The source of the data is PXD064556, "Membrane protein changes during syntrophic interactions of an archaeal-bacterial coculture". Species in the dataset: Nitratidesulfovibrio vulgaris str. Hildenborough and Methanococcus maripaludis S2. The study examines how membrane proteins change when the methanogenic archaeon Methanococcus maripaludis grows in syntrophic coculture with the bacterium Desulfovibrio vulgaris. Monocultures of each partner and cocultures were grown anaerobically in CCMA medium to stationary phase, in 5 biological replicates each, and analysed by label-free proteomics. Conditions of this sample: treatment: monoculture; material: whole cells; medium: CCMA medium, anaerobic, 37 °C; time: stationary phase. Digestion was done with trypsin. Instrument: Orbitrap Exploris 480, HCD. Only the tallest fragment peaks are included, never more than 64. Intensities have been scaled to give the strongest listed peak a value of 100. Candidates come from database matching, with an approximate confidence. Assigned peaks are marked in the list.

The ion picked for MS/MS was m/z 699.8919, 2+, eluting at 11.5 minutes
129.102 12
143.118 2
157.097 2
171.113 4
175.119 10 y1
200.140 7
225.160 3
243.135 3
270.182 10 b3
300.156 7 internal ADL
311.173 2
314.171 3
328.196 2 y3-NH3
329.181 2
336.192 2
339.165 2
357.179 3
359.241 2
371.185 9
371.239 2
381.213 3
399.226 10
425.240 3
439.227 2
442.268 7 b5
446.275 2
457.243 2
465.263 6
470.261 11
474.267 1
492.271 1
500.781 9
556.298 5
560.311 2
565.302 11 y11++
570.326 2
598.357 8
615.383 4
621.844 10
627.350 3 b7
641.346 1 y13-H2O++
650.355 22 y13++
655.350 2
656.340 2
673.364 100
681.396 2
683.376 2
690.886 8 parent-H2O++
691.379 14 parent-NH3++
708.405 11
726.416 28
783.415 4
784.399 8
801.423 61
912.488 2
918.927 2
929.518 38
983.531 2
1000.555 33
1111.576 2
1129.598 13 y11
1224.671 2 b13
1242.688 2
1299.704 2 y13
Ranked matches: {"VVAATNADLAQAVR": "60%", "RIREGLEAEGLR": "10%", "something else": "30%"}
The fragments do not clearly separate these candidates.